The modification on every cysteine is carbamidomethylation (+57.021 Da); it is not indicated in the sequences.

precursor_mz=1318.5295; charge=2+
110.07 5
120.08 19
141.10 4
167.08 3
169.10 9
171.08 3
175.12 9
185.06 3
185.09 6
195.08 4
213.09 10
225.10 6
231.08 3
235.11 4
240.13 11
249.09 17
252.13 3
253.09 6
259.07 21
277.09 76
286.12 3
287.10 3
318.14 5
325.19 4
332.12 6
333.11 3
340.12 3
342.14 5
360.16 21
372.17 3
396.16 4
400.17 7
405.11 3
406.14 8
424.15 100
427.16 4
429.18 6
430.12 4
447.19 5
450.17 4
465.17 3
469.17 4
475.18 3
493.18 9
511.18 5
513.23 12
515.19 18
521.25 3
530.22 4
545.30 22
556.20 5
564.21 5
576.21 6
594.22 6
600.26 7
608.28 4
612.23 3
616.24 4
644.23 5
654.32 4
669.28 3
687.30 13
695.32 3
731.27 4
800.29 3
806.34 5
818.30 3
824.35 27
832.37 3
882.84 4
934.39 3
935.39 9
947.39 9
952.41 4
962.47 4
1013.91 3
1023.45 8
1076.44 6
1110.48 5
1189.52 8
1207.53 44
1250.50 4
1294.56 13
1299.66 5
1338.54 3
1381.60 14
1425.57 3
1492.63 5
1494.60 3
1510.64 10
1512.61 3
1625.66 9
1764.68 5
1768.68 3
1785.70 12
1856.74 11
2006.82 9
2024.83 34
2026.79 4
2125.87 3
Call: M[Oxidation]EFSTPAACDESSPSAQHSSHDEL
Probability: 99%
Alternative assignments: n/a
Mass error: +0.2 ppm
Taxon: Spodoptera frugiperda
Measured neutral mass: 2635.044 Da
What each peak is: imm H = 110.07, imm F = 120.08, internal-PA-CO = 141.10, internal-SP-H2O = 167.08, internal-PA = 169.10, internal-SP = 185.09, b2-CH4SO = 213.09, internal-HS = 225.10, internal-FS = 235.11, internal-PAA = 240.13, a2 = 249.09, internal-HD = 253.09, b2-H2O = 259.07, b2 = 277.09, internal-SHD = 340.12, b3-CH4SO = 360.16, a3 = 396.16, internal-PAAC = 400.17, internal-CDE = 405.11, b3-H2O = 406.14, b3 = 424.15, internal-SSHD = 427.16, b4-CH4SO = 447.19, b4-H2O = 493.18, b4 = 511.18, y4 = 513.23, internal-PAACD = 515.19, b5-H2O = 594.22, y5 = 600.26, internal-PSAQHS = 608.28, b5 = 612.23, internal-PAACDE = 644.23, y6-H2O = 669.28, y6 = 687.30, y7-H2O = 806.34, y7 = 824.35, y8-H2O = 934.39, y8-NH3 = 935.39, b9-CH4SO = 947.39, y8 = 952.41, y9 = 1023.45, y10 = 1110.48, y11-H2O = 1189.52, y11 = 1207.53, y12 = 1294.56, y13 = 1381.60, y14-H2O = 1492.63, y14 = 1510.64, y15 = 1625.66, y16-NH3 = 1768.68, y16 = 1785.70, y17 = 1856.74, y19-H2O = 2006.82, y19 = 2024.83, y20 = 2125.87

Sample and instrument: Species listed for the study: Spodoptera frugiperda and Trichoplusia ni. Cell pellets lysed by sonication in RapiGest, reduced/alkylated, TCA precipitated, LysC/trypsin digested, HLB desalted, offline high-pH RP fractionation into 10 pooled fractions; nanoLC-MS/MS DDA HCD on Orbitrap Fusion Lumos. The protein sample was treated with trypsin for digestion. Note that fragments of known charge are reported as if singly charged.